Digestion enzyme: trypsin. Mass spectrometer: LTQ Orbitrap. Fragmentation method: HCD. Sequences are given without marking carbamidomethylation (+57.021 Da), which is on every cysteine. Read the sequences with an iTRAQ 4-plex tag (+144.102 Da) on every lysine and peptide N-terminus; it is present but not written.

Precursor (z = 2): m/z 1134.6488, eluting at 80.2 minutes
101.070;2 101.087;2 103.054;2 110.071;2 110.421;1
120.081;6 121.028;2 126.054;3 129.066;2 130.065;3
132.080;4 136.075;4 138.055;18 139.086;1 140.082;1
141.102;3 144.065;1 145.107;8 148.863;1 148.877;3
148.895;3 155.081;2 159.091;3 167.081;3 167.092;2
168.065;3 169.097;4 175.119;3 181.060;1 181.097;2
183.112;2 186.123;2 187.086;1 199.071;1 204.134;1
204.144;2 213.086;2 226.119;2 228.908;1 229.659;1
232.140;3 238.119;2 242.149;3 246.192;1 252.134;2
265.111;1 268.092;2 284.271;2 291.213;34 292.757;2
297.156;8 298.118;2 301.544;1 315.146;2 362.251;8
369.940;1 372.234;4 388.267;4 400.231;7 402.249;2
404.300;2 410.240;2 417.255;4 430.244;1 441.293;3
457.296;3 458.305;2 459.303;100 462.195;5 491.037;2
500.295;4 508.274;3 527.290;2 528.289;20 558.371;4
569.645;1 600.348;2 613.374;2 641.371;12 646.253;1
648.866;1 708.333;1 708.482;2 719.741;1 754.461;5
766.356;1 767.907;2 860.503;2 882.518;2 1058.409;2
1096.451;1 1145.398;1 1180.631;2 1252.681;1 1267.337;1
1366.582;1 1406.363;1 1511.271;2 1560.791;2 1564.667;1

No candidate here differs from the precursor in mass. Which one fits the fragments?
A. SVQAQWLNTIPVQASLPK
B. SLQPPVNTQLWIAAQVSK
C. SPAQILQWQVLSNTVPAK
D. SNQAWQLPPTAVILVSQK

C - SPAQILQWQVLSNTVPAK. Matches among the b and y ions: 3 for A, 2 for B, 11 for C and 2 for D.

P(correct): 99%
Peak annotations: y1 +K at 291.21, y2 +A at 362.25, y3 +P at 459.30, y4 +V at 558.37, y7 +SNT at 860.50, b1 +S at 232.14, b3 +PA at 400.23, b4 +Q at 528.29, b5 +I at 641.37, b6 +L at 754.46, b7 +Q at 882.52, y3-H2O at 441.29, a1 at 204.14, a3 at 372.23, a4 at 500.30, a5 at 613.37, internal PA-CO at 141.10, internal PA at 169.10, internal QI at 242.15, internal PAQ at 297.16, internal QW at 315.15, internal PAQI at 410.24, imm. Q at 101.07, imm. W at 159.09